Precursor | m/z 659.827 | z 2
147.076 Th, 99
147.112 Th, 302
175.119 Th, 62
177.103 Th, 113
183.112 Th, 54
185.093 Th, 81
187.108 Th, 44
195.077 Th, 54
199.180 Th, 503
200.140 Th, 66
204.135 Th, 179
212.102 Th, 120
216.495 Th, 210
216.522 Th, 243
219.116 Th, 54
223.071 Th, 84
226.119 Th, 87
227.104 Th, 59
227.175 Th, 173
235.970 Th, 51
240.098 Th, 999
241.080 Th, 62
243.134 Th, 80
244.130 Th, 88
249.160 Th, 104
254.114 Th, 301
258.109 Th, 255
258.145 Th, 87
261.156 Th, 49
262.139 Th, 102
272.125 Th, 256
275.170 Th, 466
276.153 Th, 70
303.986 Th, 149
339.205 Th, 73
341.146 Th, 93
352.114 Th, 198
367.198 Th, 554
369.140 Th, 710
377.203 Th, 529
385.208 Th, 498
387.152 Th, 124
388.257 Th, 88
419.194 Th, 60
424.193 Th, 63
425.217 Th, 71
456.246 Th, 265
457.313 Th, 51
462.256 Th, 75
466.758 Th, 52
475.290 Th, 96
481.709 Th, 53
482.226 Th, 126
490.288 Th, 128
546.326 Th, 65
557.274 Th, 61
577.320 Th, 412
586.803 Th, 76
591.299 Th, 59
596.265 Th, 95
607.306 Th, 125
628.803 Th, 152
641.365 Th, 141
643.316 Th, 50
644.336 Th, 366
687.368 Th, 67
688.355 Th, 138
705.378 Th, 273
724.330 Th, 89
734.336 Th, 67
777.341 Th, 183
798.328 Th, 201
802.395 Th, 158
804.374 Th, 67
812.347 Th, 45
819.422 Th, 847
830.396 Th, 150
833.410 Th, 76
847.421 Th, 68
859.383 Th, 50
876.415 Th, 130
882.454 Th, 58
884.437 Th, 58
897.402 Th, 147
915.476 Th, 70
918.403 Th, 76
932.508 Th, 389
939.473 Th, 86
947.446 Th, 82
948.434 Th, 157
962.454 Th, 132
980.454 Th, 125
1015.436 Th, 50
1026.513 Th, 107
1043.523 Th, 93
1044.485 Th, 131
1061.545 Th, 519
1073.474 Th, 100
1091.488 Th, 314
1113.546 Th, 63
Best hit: EQELNQSITEK
Est. probability: 0.99
Modified residues: none
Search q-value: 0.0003
Organism: Bos taurus
Precursor neutral mass: 1317.639 Da
Identified fragments: 147.112 = y1; 240.098 = b2-H2O; 241.080 = b2-NH3; 243.134 = int(EL); 258.109 = b2; 258.145 = y2-H2O; 276.153 = y2; 369.140 = b3-H2O; 377.203 = y3; 387.152 = b3; 466.758 = y8++; 482.226 = b4-H2O; 490.288 = y4; 577.320 = y5; 596.265 = b5-H2O; 687.368 = y6-H2O; 688.355 = y6-NH3; 705.378 = y6; 724.330 = b6-H2O; 802.395 = y7-NH3; 812.347 = b7-NH3; 819.422 = y7; 915.476 = y8-NH3; 932.508 = y8; 1061.545 = y9
Probably mixed in: KQEEFDVANNC(+57.02)PSQANK/3 at m/z 660.30, with 261.156 = y2; 644.336 = y6; 777.341 = b6; 804.374 = y7; 876.415 = b7; 947.446 = b8

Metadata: The sample was taken from Bos taurus. Sample conditions: material: testes parenchyma. Proteins were subjected to digestion with trypsin. These are HCD spectra acquired on Q Exactive.